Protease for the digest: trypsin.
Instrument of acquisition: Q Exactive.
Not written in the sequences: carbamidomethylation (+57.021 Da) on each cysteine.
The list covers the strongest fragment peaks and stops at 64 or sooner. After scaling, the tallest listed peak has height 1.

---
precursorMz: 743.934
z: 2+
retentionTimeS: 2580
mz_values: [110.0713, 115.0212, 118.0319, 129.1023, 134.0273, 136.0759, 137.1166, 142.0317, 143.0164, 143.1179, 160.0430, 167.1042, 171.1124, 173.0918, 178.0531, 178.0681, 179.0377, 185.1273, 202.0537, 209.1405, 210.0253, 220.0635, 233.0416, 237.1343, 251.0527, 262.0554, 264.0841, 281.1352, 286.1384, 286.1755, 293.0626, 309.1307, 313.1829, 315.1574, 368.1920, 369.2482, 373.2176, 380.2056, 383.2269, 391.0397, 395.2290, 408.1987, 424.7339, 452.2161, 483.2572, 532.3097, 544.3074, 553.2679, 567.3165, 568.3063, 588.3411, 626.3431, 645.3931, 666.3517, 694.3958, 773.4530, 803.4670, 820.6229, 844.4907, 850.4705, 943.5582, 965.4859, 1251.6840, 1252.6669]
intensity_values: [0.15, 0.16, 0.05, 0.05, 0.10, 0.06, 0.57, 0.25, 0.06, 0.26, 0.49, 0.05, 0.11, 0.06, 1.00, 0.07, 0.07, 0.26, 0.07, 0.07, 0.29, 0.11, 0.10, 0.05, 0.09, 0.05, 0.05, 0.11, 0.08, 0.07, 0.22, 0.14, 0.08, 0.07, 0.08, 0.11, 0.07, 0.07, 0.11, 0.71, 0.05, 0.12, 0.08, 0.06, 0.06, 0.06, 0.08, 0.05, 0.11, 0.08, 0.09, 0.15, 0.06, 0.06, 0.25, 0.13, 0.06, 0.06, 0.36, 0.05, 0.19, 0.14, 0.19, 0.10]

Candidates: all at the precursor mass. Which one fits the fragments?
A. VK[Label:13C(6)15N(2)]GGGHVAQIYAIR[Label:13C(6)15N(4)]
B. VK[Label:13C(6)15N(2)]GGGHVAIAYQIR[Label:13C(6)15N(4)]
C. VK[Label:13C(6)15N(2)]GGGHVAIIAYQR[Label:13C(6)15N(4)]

The peptide is VK[Label:13C(6)15N(2)]GGGHVAQIYAIR[Label:13C(6)15N(4)] (A). Per candidate, the matched b and y ions number 11 for A, 8 for B and 9 for C.

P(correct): 0.99
What each peak is:
| m/z | ion |
|---|---|
| 110.0713 | imm H |
| 136.0759 | imm Y |
| 185.1273 | y1+ |
| 309.1307 | internal GGGH |
| 313.1829 | b7-H2O++ |
| 369.2482 | y3+ |
| 532.3097 | y4+ |
| 544.3074 | b6+ |
| 626.3431 | y12++ |
| 645.3931 | y5+ |
| 694.3958 | y13++ |
| 773.4530 | y6+ |
| 844.4907 | y7+ |
| 943.5582 | y8+ |
| 1251.6840 | y12+ |